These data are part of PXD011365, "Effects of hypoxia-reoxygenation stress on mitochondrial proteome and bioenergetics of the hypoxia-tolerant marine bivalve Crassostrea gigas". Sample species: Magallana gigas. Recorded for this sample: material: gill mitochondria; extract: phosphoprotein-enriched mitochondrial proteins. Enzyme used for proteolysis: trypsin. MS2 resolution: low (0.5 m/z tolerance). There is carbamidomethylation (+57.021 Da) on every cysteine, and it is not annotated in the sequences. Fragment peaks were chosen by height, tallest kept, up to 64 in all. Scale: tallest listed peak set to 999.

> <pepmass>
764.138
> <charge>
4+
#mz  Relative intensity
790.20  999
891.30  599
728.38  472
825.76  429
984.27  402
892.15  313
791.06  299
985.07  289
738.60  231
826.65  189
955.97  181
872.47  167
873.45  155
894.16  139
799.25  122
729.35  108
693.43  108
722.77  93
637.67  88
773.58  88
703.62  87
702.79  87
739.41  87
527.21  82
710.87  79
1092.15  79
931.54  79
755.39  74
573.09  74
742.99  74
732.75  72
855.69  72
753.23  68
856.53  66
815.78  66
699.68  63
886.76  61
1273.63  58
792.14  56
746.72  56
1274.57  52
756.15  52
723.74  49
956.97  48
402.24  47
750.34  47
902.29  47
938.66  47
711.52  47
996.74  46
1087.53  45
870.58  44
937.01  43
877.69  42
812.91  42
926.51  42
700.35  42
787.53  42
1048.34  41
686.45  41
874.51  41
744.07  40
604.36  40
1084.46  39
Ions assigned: 790.20 y14²⁺; 825.76 y15²⁺; 891.30 y16²⁺; 955.97 y17²⁺; 984.27 y18²⁺; 1048.34 y19²⁺; 728.38 y20³⁺; 894.16 y25³⁺; 773.58 b7; 872.47 b8; 1087.53 b10; 1273.63 b12; 702.79 b13²⁺; 738.60 b14²⁺; 527.21 b5-H2O or y14³⁺; 637.67 y17³⁺ or b12²⁺; 1274.57 b12 M+1
Top candidate: WGMIGDLVSQGEMAPEDVTAELLLTHIK (90%)
PTMs: none | Molecular formula: C135H217N33O43S2 | Monoisotopic mass: 3052.5249 Da | Matched intensity: 52%